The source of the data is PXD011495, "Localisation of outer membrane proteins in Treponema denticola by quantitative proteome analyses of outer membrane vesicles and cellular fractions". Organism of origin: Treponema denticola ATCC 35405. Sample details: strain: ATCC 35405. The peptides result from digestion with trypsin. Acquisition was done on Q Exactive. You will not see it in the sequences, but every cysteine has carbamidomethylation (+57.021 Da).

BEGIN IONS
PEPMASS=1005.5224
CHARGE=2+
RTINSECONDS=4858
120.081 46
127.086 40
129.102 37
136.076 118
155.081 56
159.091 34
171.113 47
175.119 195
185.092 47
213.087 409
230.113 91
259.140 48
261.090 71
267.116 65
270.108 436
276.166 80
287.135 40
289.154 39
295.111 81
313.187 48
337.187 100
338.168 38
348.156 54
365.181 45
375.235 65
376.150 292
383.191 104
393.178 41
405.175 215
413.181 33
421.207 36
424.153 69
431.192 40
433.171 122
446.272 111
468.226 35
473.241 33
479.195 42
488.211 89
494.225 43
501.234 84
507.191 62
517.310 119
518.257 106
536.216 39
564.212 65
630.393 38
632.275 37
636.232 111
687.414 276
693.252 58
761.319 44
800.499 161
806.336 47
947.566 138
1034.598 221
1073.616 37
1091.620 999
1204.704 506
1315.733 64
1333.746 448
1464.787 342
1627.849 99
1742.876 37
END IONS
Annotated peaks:
m/z 120.081: Imm-F
m/z 127.086: int(GP-CO)
m/z 136.076: Imm-Y
m/z 155.081: int(GP)
m/z 171.113: b2
m/z 175.119: y1
m/z 185.092: int(PD-CO)
m/z 213.087: int(PD)
m/z 259.140: y2-NH3
m/z 261.090: int(ME)
m/z 267.116: int(YM-CO)
m/z 270.108: int(GPD)
m/z 276.166: y2
m/z 295.111: int(YM)
m/z 313.187: int(GLAA)
m/z 365.181: b4-H2O
m/z 375.235: y3
m/z 376.150: int(PDY)
m/z 383.191: b4
m/z 424.153: int(YME)
m/z 433.171: int(GPDY)
m/z 446.272: y4
m/z 507.191: int(PDYM)
m/z 517.310: y5
m/z 630.393: y6
m/z 636.232: int(PDYME)
m/z 687.414: y7
m/z 800.499: y8
m/z 806.336: b7
m/z 947.566: y9
m/z 1034.598: y10
m/z 1073.616: y11-H2O
m/z 1091.620: y11
m/z 1204.704: y12
m/z 1315.733: y13-H2O
m/z 1333.746: y13
m/z 1464.787: y14
m/z 1627.849: y15
m/z 1742.876: y16
Rank 1: IGPDYMEIGSFIGLAAVTR
Reliability: 99%
PTMs: none
Molecular formula: C91H144N22O27S
Monoisotopic mass: 2009.0292 Da
Explained intensity: 81%
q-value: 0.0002
Observed mass: 2009.030 Da
Stretches of unproven order: I1-G2